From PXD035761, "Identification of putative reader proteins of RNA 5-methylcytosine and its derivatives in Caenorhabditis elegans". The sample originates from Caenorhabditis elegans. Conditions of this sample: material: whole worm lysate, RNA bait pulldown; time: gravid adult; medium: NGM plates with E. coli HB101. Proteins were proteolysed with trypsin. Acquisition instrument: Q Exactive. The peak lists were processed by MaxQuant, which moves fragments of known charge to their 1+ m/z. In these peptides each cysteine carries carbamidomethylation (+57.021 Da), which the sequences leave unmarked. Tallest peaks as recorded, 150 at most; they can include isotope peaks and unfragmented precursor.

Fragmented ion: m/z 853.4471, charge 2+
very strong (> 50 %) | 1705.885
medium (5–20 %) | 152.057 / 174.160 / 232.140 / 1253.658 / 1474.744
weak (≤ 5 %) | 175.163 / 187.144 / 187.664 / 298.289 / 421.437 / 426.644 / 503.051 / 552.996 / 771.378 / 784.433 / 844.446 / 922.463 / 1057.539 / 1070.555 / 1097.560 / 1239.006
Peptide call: (-17.03)-QLLDRPTDLAVGPDGR (90%)
Modified residues: cyclisation to pyroglutamate on the N-terminus | Chemical formula: C73H120N22O25 | Calculated mass: 1704.8795 Da | Precursor error: +0.1 ppm | Share of listed intensity explained: 82% | Source protein: Protein lin-41 (lin-41, Q9U489) | Taxon: Caenorhabditis elegans | Order taken from the database: Q1-D4, P6-D8, L9-D14, G15-R16
What each peak is: y2 (232.140); y8 (784.433); y11 (1097.560); y12 (1253.658); b8 (922.463); b14 (1474.744); parent-H2O++ (844.446); parent (1705.885)